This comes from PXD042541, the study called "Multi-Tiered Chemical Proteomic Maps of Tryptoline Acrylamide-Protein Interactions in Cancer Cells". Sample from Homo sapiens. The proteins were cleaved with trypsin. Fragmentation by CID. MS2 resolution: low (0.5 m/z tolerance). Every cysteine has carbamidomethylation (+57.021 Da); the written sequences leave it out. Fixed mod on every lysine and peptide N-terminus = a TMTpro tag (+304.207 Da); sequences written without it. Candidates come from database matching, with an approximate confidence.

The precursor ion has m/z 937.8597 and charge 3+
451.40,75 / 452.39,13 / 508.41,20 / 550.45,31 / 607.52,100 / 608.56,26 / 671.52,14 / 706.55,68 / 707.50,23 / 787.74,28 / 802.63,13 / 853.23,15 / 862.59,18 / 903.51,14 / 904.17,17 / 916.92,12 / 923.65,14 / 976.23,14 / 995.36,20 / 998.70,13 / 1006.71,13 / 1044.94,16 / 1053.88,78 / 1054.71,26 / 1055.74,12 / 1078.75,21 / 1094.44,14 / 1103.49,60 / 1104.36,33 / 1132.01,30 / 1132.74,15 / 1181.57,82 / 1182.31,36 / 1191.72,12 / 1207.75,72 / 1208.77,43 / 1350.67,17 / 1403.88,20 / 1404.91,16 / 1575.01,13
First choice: VIM(ox)GEEVEPVGLMTGSGVVGVK
Estimated probability: 0.90
Mods: oxidation on M3
Theoretical neutral mass: 2810.5419 Da
Error: +5.5 ppm
Cleavages seen: 12 of 21
From protein: Multifunctional protein CAD (CAD, P27708)
Location: 1241-1262
Protein's organism: Homo sapiens
Observed mass: 2810.557 Da
Residues whose order the peaks leave open: V1-E6, P9-V10, G11-L12, G15-S16, G17-V18
Labelled peaks: 451.40: y1 | 550.45: y2 | 607.52: y3 | 706.55: y4 | 862.59: y6 | 1006.71: y8 | 916.92: y16++ | 1078.75: b7 | 1207.75: b8 | 1403.88: b10 | 787.74: b12++ | 853.23: b13++ | 903.51: b14++ | 1053.88: b18++ | 1103.49: b19++ | 1132.01: b20++ | 1181.57: b21++ | 995.36: b17-H2O++ | 1094.44: b19-H2O++ | 452.39: y1 isotope | 608.56: y3 isotope | 707.50: y4 isotope | 1208.77: b8 isotope | 1404.91: b10 isotope